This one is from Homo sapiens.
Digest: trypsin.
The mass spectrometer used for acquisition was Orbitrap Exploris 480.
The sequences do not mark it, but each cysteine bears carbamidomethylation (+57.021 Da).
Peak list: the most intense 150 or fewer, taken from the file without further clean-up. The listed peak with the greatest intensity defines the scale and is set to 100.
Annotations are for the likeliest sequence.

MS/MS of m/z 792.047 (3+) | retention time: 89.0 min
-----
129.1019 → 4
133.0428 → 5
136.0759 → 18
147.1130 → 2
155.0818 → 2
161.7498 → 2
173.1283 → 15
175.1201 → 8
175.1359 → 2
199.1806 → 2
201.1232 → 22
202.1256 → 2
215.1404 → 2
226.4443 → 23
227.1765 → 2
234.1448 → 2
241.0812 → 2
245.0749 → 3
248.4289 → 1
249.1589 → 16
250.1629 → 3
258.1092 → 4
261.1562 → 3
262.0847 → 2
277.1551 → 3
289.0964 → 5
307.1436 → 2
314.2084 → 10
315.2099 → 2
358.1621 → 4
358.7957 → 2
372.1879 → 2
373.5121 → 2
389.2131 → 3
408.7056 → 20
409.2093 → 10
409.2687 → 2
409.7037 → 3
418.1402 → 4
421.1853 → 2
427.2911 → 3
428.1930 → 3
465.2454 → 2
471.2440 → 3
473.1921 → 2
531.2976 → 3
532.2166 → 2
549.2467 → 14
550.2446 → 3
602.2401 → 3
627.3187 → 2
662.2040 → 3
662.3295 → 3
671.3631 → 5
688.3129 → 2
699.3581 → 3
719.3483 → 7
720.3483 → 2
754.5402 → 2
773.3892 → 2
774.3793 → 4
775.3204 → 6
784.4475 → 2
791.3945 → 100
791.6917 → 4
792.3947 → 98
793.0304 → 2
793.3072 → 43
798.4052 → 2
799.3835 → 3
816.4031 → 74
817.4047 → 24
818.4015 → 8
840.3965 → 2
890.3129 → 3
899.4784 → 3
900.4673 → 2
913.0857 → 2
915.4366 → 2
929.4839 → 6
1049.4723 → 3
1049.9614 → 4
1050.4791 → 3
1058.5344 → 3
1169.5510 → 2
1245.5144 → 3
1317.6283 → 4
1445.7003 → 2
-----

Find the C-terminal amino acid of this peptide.
K = lysine.

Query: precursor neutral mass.
Mass (neutral) 2373.119 Da, computed as (m/z − 1.00728) × 3.

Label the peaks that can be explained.
* 816.4031 = y8
* 817.4047 = y8 13C
* 201.1232 = b2
* 408.7056 = y8^2
* 173.1283 = a2
* 549.2467 = y5
* 314.2084 = b3
* 409.2093 = y8^2 13C
* 818.4015 = y8 13C2
* 719.3483 = y7
* 929.4839 = y9
* 289.0964 = internal CQ
* 671.3631 = b6
* 133.0428 = immonium C(cam)
* 258.1092 = internal QE
* 358.1621 = internal LED
* 418.1402 = internal ECQ
* 129.1019 = y1-H2O
* 261.1562 = y3
* 427.2911 = b4
* 245.0749 = internal ED
* 428.1930 = internal PGLC
* 899.4784 = b8
* 1058.5344 = y10
* 471.2440 = internal ILED
* 662.3295 = y6
* 799.3835 = y8-NH3
* 389.2131 = y4
* 155.0818 = internal PG
* 372.1879 = y4-NH3
* 784.4475 = b7
* 532.2166 = y5-NH3
* 227.1765 = internal IL
* 315.2099 = b3 13C
* 465.2454 = y9^2
* 147.1130 = y1
* 202.1256 = b2 13C
* 1169.5510 = y11-NH3
* 720.3483 = y7 13C
* 199.1806 = internal IL-CO

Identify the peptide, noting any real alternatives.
{"TVILEDIDECQELPGLCQGGK": "high"}

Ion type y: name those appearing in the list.
y1, y3, y4, y5, y6, y7, y8, y9 and y10.

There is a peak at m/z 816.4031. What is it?
m/z 816.4031 = y8; the last 8 residues (PGLCQGGK), charge 1+.

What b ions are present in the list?
b2, b3, b4, b6, b7 and b8.